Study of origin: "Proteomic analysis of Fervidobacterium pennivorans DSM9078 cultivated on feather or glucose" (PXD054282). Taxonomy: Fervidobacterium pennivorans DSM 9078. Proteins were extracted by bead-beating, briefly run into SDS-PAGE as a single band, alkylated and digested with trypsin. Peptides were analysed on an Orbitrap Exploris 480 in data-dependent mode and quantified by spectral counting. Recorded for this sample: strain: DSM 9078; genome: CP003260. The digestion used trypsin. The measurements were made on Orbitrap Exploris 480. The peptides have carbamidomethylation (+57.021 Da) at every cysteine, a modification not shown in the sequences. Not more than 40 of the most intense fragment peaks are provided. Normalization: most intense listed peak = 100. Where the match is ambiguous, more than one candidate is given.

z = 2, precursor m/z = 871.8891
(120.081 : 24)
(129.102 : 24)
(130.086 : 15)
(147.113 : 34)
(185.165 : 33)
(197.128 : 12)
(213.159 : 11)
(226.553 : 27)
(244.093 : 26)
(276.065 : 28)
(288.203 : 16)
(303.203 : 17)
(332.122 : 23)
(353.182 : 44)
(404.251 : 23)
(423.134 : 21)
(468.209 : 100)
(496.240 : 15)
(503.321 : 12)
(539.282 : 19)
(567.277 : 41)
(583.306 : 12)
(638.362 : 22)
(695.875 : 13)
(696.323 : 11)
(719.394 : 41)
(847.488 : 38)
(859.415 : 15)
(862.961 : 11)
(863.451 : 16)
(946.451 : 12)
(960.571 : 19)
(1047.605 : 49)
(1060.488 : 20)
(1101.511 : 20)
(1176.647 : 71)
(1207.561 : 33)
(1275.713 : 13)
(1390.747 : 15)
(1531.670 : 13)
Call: DCFIFNSPTEEDIR
Est. probability: 0.99
Mods: only the fixed ones
Elemental formula: C75H111N19O27S
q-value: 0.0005
Source protein: Cob(I)alamin adenosyltransferase (Ferpe_1707, H9UE21)
Protein's organism: Fervidobacterium pennivorans
Precursor neutral mass: 1741.764 Da
Order not shown by the fragments: D1-C2, P8-D12, I13-R14
Labelled peaks:
120.081  immonium F
276.065  b2
288.203  y2
423.134  b3
859.415  y7
946.451  y8
1060.488  y9
1207.561  y10